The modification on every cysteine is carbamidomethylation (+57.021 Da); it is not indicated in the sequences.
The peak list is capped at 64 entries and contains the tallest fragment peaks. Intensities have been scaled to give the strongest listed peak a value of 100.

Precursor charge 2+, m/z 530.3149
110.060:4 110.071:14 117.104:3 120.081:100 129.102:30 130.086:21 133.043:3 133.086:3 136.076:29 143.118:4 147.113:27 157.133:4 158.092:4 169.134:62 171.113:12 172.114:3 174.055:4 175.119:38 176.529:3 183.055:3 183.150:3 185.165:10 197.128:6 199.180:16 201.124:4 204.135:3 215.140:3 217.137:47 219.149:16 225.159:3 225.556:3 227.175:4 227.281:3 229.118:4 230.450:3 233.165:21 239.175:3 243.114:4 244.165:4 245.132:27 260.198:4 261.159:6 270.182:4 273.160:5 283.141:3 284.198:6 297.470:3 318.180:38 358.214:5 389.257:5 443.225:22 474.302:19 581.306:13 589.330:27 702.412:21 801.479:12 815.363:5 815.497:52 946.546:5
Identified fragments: 175.119 (y1), 474.302 (y4), 589.330 (y5), 702.412 (y6), 815.497 (y7), 946.546 (y8), 245.132 (b2), 358.214 (b3), 158.092 (y1-NH3), 217.137 (a2)
Best candidate: LMLLDVISR
Probability: 0.99
Close rivals: none
Monoisotopic mass: 1058.6158 Da; Error: -0.5 ppm; Intensity explained: 30%; Bonds covered: 6 of 8; Observed mass: 1058.615 Da; Order taken from the database: V6-S8

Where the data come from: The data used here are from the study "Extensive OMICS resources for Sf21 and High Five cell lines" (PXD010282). Species listed for the study: Spodoptera frugiperda and Trichoplusia ni. The sample: strain: Sf21; material: cells; extract: tryptic peptides, high pH reversed-phase prefractionated; method: MaxQuant Andromeda peak list, HCD FTMS. The digestion used trypsin. Note that fragments of known charge are reported as if singly charged.